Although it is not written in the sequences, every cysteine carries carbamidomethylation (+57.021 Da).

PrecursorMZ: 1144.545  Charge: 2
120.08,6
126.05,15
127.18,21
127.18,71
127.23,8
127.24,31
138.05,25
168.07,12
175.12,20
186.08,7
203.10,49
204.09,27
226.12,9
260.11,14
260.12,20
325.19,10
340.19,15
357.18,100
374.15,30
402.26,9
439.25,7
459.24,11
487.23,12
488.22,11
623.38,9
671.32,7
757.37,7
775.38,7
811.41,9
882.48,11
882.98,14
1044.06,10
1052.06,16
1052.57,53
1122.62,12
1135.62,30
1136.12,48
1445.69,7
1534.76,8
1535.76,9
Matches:
1. VCNIPQVSVCPFQK(ac)TMPGPS (0.40)
Precursor neutral mass: 2287.075 Da
Fragment matches:
203.10  y2
260.12  y3
357.18  y4
488.22  y5
260.11  b2
374.15  b3
487.23  b4
811.41  b7
459.24  a4
325.19  NIP internal
671.32  PQVSVC internal
775.38  PFQK(ac)TM internal
120.08  F immonium

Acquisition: Recorded for this sample: organism: Brassica napus; material: rapeseed protein isolate; extract: alkaline extraction, acid precipitation, soluble at pH 7.2, ultrafiltration 3 kDa. Proteolysis was carried out with trypsin. Mass spectrometer Orbitrap Exploris 480, fragmentation HCD.